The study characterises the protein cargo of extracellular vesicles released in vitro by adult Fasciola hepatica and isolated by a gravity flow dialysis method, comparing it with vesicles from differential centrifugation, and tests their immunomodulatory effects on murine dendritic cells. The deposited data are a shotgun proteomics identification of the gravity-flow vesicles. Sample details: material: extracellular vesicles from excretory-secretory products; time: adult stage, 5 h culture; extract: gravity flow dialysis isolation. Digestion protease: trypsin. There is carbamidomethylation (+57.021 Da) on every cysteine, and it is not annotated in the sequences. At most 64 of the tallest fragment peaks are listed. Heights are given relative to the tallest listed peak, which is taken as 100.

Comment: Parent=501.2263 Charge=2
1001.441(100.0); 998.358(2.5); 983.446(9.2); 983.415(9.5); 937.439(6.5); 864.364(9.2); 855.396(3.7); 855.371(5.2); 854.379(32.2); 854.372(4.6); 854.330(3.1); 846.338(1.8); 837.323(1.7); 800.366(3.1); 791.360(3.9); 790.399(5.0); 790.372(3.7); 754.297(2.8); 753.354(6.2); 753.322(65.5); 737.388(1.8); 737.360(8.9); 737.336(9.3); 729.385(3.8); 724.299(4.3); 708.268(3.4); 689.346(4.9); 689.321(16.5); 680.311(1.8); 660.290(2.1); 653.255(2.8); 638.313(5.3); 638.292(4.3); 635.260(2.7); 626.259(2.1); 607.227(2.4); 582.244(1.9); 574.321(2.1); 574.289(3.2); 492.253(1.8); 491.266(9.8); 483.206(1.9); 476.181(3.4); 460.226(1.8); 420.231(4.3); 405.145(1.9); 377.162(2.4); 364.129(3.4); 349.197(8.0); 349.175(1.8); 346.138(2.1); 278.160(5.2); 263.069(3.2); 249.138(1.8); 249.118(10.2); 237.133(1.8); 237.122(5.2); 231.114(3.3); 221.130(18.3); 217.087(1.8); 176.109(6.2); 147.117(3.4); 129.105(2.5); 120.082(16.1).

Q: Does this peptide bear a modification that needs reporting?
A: Yes, report oxidation on M4.

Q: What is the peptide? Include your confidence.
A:
1. FTDM[Oxidation]AAAMK: confident

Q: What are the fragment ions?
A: 349.197 [y3], 420.231 [y4], 491.266 [y5], 638.292 [y6], 753.322 [y7], 377.162 [y7(2+)], 854.372 [y8], 249.118 [b2], 653.255 [b6], 724.299 [b7], 689.321 [y7-CH4SO], 790.372 [y8-CH4SO], 231.114 [b2-H2O], 346.138 [b3-H2O], 635.260 [b6-H2O], 837.323 [b8-H2O], 221.130 [a2], 1001.441 [precursor], 120.082 [imm(F)]

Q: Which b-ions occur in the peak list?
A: b2, b6 and b7.

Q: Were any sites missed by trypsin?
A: No, none.

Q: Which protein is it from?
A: Tyrosine 3-monooxygenase/tryptophan 5-monooxygenase activation protein theta polypeptide a (D915_010743, A0A4E0R742), residues 31 to 39 (not unique: other genes encoding it, 1).